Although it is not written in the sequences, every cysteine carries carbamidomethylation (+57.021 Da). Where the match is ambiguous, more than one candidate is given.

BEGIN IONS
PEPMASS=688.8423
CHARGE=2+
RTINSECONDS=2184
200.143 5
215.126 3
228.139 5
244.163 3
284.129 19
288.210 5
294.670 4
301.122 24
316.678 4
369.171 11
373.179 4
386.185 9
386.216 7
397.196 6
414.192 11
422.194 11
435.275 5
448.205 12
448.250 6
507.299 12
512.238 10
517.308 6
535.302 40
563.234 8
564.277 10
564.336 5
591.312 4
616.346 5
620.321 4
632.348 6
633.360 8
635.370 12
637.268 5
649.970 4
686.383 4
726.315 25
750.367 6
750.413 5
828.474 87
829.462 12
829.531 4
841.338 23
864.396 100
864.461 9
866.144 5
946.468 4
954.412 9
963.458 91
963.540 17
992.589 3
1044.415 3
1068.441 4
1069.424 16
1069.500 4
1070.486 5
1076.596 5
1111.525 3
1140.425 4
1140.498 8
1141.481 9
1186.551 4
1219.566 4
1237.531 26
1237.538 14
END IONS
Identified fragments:
y2 +IR	288.210
y3 +F	435.275
y4 +E	564.336
y5 +A	635.370
y6 +D	750.367
y7 +N	864.396
y8 +V	963.458
y9 +I	1076.596
b3 +ADN	301.122
b4 +I	414.192
y8-NH3	946.468
Sequence: ADNIVNDAEFIR
Confidence: 99%
PTMs: none; Formula: C59H93N17O21; Explained intensity: 33%; Cleavages seen: 8 of 11; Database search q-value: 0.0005; Species: Corchorus olitorius; Stretches of unproven order: A1-N3, I11-R12

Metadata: The specimen is from Corchorus olitorius. Sample details: strain: O-4; material: seedling. Digestion of the proteins employed trypsin. MS instrument: TripleTOF 6600.